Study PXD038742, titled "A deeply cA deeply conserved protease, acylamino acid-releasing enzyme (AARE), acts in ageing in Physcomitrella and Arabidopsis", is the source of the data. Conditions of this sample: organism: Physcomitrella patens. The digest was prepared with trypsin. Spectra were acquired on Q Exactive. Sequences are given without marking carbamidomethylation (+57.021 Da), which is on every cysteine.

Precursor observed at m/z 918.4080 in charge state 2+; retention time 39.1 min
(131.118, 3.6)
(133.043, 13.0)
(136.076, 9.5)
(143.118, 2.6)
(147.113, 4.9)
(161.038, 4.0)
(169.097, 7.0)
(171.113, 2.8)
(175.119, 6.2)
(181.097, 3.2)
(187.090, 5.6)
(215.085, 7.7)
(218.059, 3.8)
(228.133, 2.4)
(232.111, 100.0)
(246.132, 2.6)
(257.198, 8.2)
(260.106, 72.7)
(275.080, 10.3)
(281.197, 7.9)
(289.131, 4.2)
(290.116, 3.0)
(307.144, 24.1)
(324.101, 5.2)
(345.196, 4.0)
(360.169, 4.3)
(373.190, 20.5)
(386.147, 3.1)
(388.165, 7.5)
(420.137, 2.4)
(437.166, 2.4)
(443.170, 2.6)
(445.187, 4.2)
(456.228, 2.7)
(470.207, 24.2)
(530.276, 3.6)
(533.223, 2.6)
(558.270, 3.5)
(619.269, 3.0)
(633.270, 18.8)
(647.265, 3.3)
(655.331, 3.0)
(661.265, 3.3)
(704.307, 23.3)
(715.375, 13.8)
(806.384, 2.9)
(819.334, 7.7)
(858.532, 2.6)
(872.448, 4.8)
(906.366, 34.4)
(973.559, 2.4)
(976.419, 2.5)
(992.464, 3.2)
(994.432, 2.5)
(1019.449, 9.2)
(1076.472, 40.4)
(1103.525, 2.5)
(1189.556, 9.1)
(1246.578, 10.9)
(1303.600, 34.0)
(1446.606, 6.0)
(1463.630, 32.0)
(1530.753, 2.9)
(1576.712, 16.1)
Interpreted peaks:
a2: 232.111
b2: 260.106
y9: 1076.472
y7: 906.366
y12: 1303.600
y13: 1463.630
y3: 470.207
y2: 307.144
y5: 704.307
b3: 373.190
y4: 633.270
y14: 1576.712
a1: 133.043
y11: 1246.578
internal CGG: 275.080
Imm-Y: 136.076
y8: 1019.449
y10: 1189.556
y6: 819.334
internal ICGG: 388.165
y13-NH3: 1446.606
internal YC: 324.101
y1: 147.113
y2-H2O: 289.131
a3: 345.196
internal CG: 218.059
b6: 647.265
y2-NH3: 290.116
a6: 619.269
internal GL: 171.113
b4: 533.223
internal GL-CO: 143.118
internal SDAY: 437.166
internal GGL: 228.133
First choice: CVICGGLGISDAYYCK - 99%
Mass error: -2.1 ppm; Matched intensity: 82%; Bonds covered: 14 of 15; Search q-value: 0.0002; Source protein: PHD finger-like domain-containing protein 5A (LOC112283523, A9SQ72); Location: 58-73